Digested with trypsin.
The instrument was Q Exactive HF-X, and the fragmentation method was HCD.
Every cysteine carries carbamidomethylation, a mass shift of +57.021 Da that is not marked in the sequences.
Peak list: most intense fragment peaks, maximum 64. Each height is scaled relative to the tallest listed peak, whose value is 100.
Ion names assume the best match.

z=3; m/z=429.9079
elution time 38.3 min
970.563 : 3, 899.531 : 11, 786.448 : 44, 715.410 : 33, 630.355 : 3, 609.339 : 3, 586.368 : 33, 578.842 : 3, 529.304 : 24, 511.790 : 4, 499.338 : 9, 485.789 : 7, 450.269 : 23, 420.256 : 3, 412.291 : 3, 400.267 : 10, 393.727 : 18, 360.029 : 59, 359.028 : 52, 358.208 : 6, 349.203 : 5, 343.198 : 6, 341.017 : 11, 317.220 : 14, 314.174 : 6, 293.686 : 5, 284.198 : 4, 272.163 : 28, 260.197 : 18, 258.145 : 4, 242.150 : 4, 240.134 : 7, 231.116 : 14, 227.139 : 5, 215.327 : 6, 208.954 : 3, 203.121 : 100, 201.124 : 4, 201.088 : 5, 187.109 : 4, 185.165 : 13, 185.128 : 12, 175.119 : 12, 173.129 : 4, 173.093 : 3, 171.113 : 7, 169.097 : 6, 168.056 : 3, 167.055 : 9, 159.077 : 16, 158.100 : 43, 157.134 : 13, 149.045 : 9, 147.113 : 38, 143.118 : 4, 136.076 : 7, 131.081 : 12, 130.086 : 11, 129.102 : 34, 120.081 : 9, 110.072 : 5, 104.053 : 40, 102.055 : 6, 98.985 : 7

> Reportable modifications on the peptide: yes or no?
No, there is none to report.

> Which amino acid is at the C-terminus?
R, that is, arginine.

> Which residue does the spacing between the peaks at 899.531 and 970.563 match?
The gap is 71.032, which matches alanine (A), residue mass 71.037.

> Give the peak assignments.
mz,ion
175.119,y1 +R
400.267,y3 +KP
499.338,y4 +V
586.368,y5 +S
293.686,y5(2+)
715.410,y6 +E
358.208,y6(2+)
786.448,y7 +A
393.727,y7(2+)
899.531,y8 +L
450.269,y8(2+)
970.563,y9 +A
485.789,y9(2+)
529.304,y10(2+) +S
578.842,y11(2+) +V
231.116,b2 +MV
349.203,y6-18(2+)
203.121,a2
131.081,int. SA-28
157.134,int. AL-28
159.077,int. SA
169.097,int. VS-18
173.093,int. AE-28
185.128,int. AL
187.109,int. VS
201.088,int. AE
240.134,int. VSA-18
258.145,int. VSA
272.163,int. SAL
343.198,int. SALA
102.055,immonium E
104.053,immonium M

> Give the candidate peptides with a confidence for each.
MVSALAESVKPR (confident, 99%)

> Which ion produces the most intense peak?
The ion a2 gives the peak at m/z 203.121; it corresponds to the first 2 residues (MV), charge 1+, minus CO.

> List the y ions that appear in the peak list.
y1, y3, y4, y5, y6, y7, y8, y9, y10 and y11.

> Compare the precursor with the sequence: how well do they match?
By calculation the m/z is 429.9078, which means an error of +0.2 ppm.